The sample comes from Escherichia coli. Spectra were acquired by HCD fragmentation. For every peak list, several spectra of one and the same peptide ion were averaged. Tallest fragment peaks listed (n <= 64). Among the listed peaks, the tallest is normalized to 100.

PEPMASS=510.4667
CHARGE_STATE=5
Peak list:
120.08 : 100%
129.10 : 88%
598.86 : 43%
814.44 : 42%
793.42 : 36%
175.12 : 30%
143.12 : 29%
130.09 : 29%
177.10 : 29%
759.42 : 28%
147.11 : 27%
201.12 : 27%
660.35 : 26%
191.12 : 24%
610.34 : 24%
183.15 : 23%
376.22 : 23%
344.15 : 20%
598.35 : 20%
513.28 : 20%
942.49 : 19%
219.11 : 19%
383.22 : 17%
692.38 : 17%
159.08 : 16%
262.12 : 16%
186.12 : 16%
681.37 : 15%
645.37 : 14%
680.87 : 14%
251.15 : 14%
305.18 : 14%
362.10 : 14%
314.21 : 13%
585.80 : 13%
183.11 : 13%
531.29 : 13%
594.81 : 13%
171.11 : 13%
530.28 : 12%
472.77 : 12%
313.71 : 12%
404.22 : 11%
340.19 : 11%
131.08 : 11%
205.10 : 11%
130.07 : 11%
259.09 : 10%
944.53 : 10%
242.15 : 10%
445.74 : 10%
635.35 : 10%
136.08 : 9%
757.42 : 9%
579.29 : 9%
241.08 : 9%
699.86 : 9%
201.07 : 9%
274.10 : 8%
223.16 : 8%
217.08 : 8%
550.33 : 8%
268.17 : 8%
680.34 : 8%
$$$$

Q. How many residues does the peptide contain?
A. The peptide has 24 residues.

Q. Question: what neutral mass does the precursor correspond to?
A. Result 2547.297 Da; calc: (m/z − 1.00728) × 5.

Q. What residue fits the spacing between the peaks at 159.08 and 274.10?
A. Observed 115.02, residue mass 115.03, matched to aspartate (D).

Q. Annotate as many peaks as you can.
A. 120.08 = imm F | 129.10 = y1-H2O | 130.09 = y1-NH3 | 131.08 = a2 | 147.11 = y1 | 159.08 = b2 | 268.17 = int. GLP | 274.10 = b3 | 305.18 = y3 | 340.19 = int. PLE | 344.15 = int. VED | 376.22 = y4 | 445.74 = b9++ | 472.77 = y9++ | 513.28 = y5 | 530.28 = y10++ | 585.80 = y11-H2O++ | 594.81 = y11++ | 660.35 = y6 | 680.34 = b7 | 680.87 = b13++ | 681.37 = b13++ isotope | 699.86 = y13-H2O++ | 759.42 = y7 | 793.42 = b8 | 944.53 = y9

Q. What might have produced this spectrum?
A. TGDVIHGLPLEEVEDGKVFHAGTK
Match confidence: near certain, 99%

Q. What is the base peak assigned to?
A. The peak at m/z 120.08 is imm F: the immonium ion of phenylalanine.